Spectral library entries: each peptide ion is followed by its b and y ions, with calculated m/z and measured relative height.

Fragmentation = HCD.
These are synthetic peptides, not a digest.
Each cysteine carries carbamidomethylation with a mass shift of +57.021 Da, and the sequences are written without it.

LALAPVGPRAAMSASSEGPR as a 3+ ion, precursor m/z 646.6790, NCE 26
175.119 38 (y1)
185.128 1715 (b2)
298.213 1646 (b3)
329.193 156 (y3)
369.250 747 (b4)
545.268 54 (y5)
632.300 218 (y6)
658.822 217 (y13++)
687.333 646 (y14++)
703.337 80 (y7)
736.867 408 (y15++)
785.394 10000 (y16++)
790.369 86 (y8)
820.912 3037 (y17++)
877.454 3994 (y18++)
912.973 1188 (y19++)
921.409 90 (y9)

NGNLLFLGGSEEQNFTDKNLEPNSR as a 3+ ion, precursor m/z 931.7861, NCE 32
172.072 2283 (b2)
175.119 665 (y1)
262.151 425 (y2)
286.115 5039 (b3)
376.194 190 (y3)
399.199 3679 (b4)
473.247 10000 (y4)
479.259 200 (y8++)
512.283 605 (b5)
602.289 2157 (y5)
659.351 584 (b6)
715.373 1500 (y6)
717.852 349 (y12++)
781.882 414 (y13++)
829.416 2264 (y7)
846.403 802 (y14++)
910.924 392 (y15++)
954.440 417 (y16++)
957.511 2224 (y8)
982.951 1367 (y17++)
1011.462 4429 (y18++)
1068.004 2484 (y19++)
1072.538 981 (y9)
1141.538 2776 (y20++)
1173.586 1707 (y10)
1198.080 1215 (y21++)
1254.622 379 (y22++)
1320.654 999 (y11)
1434.697 1368 (y12)
1562.756 501 (y13)
1691.798 267 (y14)

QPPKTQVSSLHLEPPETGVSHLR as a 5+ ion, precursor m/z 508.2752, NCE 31
175.119 2585 (y1)
213.135 668 (y3++)
226.119 5337 (b2)
256.651 2605 (y4++)
257.149 737 (y7+++)
288.203 1093 (y2)
306.185 1768 (y5++)
334.696 1324 (y6++)
364.865 2042 (y10+++)
385.219 1295 (y7++)
390.224 426 (b7++)
401.888 1790 (b11+++)
425.262 2203 (y3)
449.741 475 (y8++)
477.256 1509 (b9++)
482.596 3569 (b13+++)
491.260 1426 (y13+++)
498.267 3372 (y9++)
512.294 8677 (y4)
514.947 6260 (b14+++)
533.798 570 (b10++)
546.793 10000 (y10++)
547.298 6514 (b15+++)
586.976 630 (y16+++)
590.312 1091 (b16+++)
602.328 3474 (b11++)
668.384 2808 (y6)
723.391 2015 (b13++)
736.386 611 (y13++)
769.432 2184 (y7)
771.917 916 (b14++)
788.417 673 (b22+++)
898.474 629 (y8)
995.527 1068 (y9)

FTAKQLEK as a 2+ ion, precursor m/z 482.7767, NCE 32
147.113 4016 (y1)
249.123 2725 (b2)
276.155 1151 (y2)
323.200 460 (y5++)
358.719 2063 (y6++)
389.239 1399 (y3)
409.243 6646 (y7++)
448.255 274 (b4)
517.298 2311 (y4)
576.314 1228 (b5)
645.393 2993 (y5)
689.398 1119 (b6)
716.430 10000 (y6)
817.478 4778 (y7)

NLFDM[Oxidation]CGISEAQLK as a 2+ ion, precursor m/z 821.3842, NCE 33
147.113 2220 (y1)
228.134 6973 (b2)
260.197 3140 (y2)
375.203 3667 (b3)
388.255 1654 (y3)
459.293 4221 (y4)
490.230 929 (b4)
503.255 189 (y9++)
576.773 1301 (y10++)
588.335 2124 (y5)
634.286 183 (y11++)
637.265 358 (b5)
675.367 10000 (y6)
707.821 771 (y12++)
764.363 115 (y13++)
788.451 1483 (y7)
797.296 124 (b6)
845.473 5278 (y8)
854.317 254 (b7)
967.401 338 (b8)
1005.503 4675 (y9)
1152.539 1812 (y10)
1254.513 153 (b11)
1267.566 3440 (y11)
1414.634 2169 (y12)

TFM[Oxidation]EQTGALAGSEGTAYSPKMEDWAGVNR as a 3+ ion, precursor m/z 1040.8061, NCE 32
175.119 2240 (y1)
249.123 3767 (b2)
289.162 1776 (y2)
388.230 707 (y3)
396.159 3208 (b3)
445.252 2952 (y4)
516.289 1853 (y5)
525.201 2051 (b4)
603.290 629 (y10++)
651.817 2015 (y11++)
653.260 916 (b5)
695.333 1553 (y12++)
702.368 10000 (y6)
754.308 949 (b6)
776.864 792 (y13++)
812.383 1006 (y14++)
817.395 2374 (y7)
862.907 1231 (y15++)
891.417 2040 (y16++)
946.438 2864 (y8)
955.939 632 (y17++)
999.455 2074 (y18++)
1027.965 5391 (y19++)
1063.484 5527 (y20++)
1077.478 2277 (y9)
1120.026 3843 (y21++)
1155.545 1793 (y22++)
1184.055 4331 (y23++)
1205.573 1005 (y10)
1234.579 3298 (y24++)
1298.608 1165 (y25++)
1302.626 6899 (y11)
1363.130 779 (y26++)
1389.658 4065 (y12)
1552.721 1908 (y13)
1623.758 1307 (y14)
1781.828 823 (y16)

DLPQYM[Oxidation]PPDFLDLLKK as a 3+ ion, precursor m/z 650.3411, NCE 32
147.113 3489 (y1)
229.118 4370 (b2)
275.208 2396 (y2)
308.705 714 (y5++)
326.171 941 (b3)
365.247 670 (y6++)
388.292 1434 (y3)
438.781 1177 (y7++)
501.376 2161 (y4)
544.821 1350 (y9++)
593.348 10000 (y10++)
616.403 4976 (y5)
729.487 2477 (y6)
748.397 914 (y12++)
860.953 5679 (y14++)
876.555 2003 (y7)
991.582 2340 (y8)
1088.635 2620 (y9)
1185.688 7744 (y10)

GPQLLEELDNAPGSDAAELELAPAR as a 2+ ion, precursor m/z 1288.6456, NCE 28
175.119 320 (y1)
283.140 72 (b3)
343.209 3169 (y3)
396.224 496 (b4)
414.246 1520 (y4)
509.308 905 (b5)
527.330 730 (y5)
638.351 793 (b6)
656.373 761 (y6)
767.393 690 (b7)
769.457 629 (y7)
880.477 864 (b8)
898.499 501 (y8)
969.536 432 (y9)
995.504 974 (b9)
1034.495 141 (y20++)
1040.573 748 (y10)
1091.037 132 (y21++)
1109.547 515 (b10)
1155.600 450 (y11)
1180.584 2255 (b11)
1242.632 271 (y12)
1299.654 448 (y13)
1396.707 10000 (y14)
1467.744 1622 (y15)
1536.718 131 (b15)
1581.787 1197 (y16)
1678.792 94 (b17)
1696.814 1127 (y17)
1809.898 640 (y18)
1938.940 358 (y19)

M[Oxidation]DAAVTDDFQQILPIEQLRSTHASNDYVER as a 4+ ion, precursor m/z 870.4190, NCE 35
175.119 2900 (y1)
263.070 3347 (b2)
334.107 4111 (b3)
405.144 3154 (b4)
504.212 1396 (b5)
566.293 2529 (y4)
672.336 1082 (y17+++)
835.314 1547 (b8)
838.411 1514 (y14++)
902.932 1274 (y15++)
953.432 815 (y8)
959.474 1580 (y16++)
1008.001 10000 (y17++)
1064.543 4314 (y18++)
1121.085 1610 (y19++)
1185.114 1166 (y20++)

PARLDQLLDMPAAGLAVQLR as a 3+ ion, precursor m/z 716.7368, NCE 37
169.097 2233 (b2)
175.119 1381 (y1)
277.158 393 (b5++)
288.203 557 (y2)
325.198 267 (b3)
341.188 1260 (b6++)
397.730 1405 (b7++)
416.262 714 (y3)
438.282 174 (b4)
454.272 269 (b8++)
498.303 831 (y10++)
511.785 3489 (b9++)
515.330 1495 (y4)
553.309 2262 (b5)
586.367 3191 (y5)
681.368 3184 (b6)
699.451 1255 (y6)
756.473 5542 (y7)
794.452 2461 (b7)
827.510 5024 (y8)
898.547 3647 (y9)
907.536 735 (b8)
987.546 658 (b19++)
995.600 7939 (y10)
1022.563 10000 (b9)
1126.640 839 (y11)
1153.603 2428 (b10)
1241.667 840 (y12)
1354.751 156 (y13)
1449.752 274 (b14)

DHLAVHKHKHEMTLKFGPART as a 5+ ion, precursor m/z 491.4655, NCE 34
120.066 965 (y1)
222.632 4639 (y4++)
251.143 1283 (y5++)
253.093 10000 (b2)
276.167 289 (y2)
324.677 776 (y6++)
330.863 46 (y9+++)
337.174 344 (b6++)
347.204 1641 (y3)
356.202 178 (b9+++)
366.177 2416 (b3)
388.724 1093 (y7++)
401.222 665 (b7++)
401.888 314 (b10+++)
437.214 2062 (b4)
444.257 4165 (y4)
444.902 409 (b11+++)
445.266 1213 (y8++)
463.243 972 (y12+++)
469.751 117 (b8++)
488.582 289 (b12+++)
495.790 687 (y9++)
501.278 7266 (y5)
505.942 121 (y13+++)
522.265 542 (b13+++)
533.799 248 (b9++)
536.283 1098 (b5)
559.960 348 (b14+++)
561.310 732 (y10++)
594.326 443 (y15+++)
602.328 81 (b10++)
602.658 98 (b15+++)
625.832 467 (y11++)
640.012 294 (y16+++)
648.346 3582 (y6)
666.850 90 (b11++)
673.035 75 (y17+++)
694.361 455 (y12++)
696.714 102 (y18+++)
732.370 204 (b12++)
758.409 172 (y13++)
776.441 608 (y7)
782.894 274 (b13++)
801.437 86 (b7)
826.938 169 (y14++)
839.436 278 (b14++)
889.525 134 (y8)
990.573 91 (y9)
1005.528 115 (b17++)